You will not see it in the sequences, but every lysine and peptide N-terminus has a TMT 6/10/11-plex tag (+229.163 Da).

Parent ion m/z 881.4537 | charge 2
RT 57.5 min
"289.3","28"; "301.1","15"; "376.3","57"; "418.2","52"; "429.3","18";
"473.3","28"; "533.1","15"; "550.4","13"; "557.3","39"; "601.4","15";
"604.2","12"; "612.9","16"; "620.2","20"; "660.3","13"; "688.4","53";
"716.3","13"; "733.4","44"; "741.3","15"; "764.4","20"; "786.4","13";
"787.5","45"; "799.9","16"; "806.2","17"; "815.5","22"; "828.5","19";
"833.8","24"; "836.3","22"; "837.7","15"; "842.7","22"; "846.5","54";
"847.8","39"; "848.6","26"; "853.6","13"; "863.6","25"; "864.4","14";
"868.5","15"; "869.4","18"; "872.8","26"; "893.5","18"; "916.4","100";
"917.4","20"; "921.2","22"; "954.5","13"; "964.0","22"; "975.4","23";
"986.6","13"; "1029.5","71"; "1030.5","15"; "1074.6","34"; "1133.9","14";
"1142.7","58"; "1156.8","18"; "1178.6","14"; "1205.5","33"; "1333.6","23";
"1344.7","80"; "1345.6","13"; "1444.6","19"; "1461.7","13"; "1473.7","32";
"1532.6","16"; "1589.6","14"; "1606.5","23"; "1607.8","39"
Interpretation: AQQMVEILSDENR (confidence 99%)
Modifications: only the fixed ones
Formula: C70[13C]4H125N20[15N]O26S
Calculated mass: 1760.8930 Da
Precursor mass error: -0.1 ppm
Backbone bonds with an ion: 11 of 12
Protein: Angiomotin (AMOT, Q4VCS5)
Position in protein: 434-446
Neutral mass: 1760.893 Da
Order not shown by the fragments: N12-R13
Fragment assignments:
m/z 289.3: y2
m/z 418.2: y3
m/z 533.1: y4
m/z 620.2: y5
m/z 733.4: y6
m/z 846.5: y7
m/z 975.4: y8
m/z 1074.6: y9
m/z 1205.5: y10
m/z 1333.6: y11
m/z 1461.7: y12
m/z 301.1: b1
m/z 429.3: b2
m/z 557.3: b3
m/z 688.4: b4
m/z 787.5: b5
m/z 916.4: b6
m/z 1029.5: b7
m/z 1142.7: b8
m/z 1344.7: b10
m/z 1473.7: b11
m/z 716.3: y6-17
m/z 917.4: b6 iso1
m/z 1030.5: b7 iso1
m/z 1345.6: b10 iso1

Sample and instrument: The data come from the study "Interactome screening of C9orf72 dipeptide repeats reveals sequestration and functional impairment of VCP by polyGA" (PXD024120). Sample organism: Homo sapiens. Experimental condition: strain: HEK293T; material: cells; extract: streptavidin pull-down of biotinylated proteins; mixed conditions: BioID2 alone, BioID2-polyGP, -polyGA, -polyPA, -polyGR, -polyPR, pools. The peptides result from digestion with trypsin. Acquisition details: instrument Orbitrap Fusion Lumos, fragmentation CID. Low-resolution MS/MS; allow 0.5 m/z on fragment masses.